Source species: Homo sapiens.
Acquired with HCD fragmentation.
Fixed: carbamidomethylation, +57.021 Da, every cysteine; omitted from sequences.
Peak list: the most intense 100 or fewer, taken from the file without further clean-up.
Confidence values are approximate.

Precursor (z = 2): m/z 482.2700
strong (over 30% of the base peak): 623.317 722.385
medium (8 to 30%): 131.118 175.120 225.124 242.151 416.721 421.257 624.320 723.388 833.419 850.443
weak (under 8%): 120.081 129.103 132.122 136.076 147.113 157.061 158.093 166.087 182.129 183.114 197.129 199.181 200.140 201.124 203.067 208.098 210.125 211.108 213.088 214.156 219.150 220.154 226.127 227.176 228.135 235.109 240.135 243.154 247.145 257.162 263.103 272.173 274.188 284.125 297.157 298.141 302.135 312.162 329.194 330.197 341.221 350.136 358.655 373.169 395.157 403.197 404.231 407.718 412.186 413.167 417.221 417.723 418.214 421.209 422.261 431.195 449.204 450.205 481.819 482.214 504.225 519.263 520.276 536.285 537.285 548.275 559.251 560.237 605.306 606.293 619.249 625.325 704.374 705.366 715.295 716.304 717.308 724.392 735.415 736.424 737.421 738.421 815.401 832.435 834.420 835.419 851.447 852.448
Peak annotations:
- imm F, 120.081
- y1-NH3, 158.093
- y1, 175.120
- internal QV-CO, 200.140
- internal SD, 203.067
- a2, 214.156
- internal FV-CO, 219.150
- internal FV-CO isotope, 220.154
- b2-NH3, 225.124
- b2-NH3 isotope, 226.127
- internal QV, 228.135
- internal DF-CO, 235.109
- b2, 242.151
- b2 isotope, 243.154
- internal FV, 247.145
- y2-NH3, 257.162
- internal DF, 263.103
- y2, 274.188
- internal VSD-H2O, 284.125
- internal VSD, 302.135
- y5^2+, 312.162
- b3, 341.221
- internal SDF, 350.136
- y3-NH3, 404.231
- y7-H2O^2+, 416.721
- y7-H2O^2+ isotope, 417.221
- y7-H2O^2+ 2nd isotope, 417.723
- y3, 421.257
- y3 isotope, 422.261
- internal VSDF, 449.204
- internal VSDF isotope, 450.205
- y4-NH3, 519.263
- y4, 536.285
- y4 isotope, 537.285
- y5-H2O, 605.306
- y5-NH3, 606.293
- y5, 623.317
- y5 isotope, 624.320
- y5 2nd isotope, 625.325
- y6-H2O, 704.374
- y6-NH3, 705.366
- y6, 722.385
- y6 isotope, 723.388
- y6 2nd isotope, 724.392
- y7-H2O, 832.435
- y7-NH3, 833.419
- y7-NH3 isotope, 834.420
- y7-NH3 2nd isotope, 835.419
- y7, 850.443
- y7 isotope, 851.447
- y7 2nd isotope, 852.448
Leading candidate: IQVSDFVR
Certainty: secure, 99%
Lower-ranked matches: none
Observed mass: 962.525 Da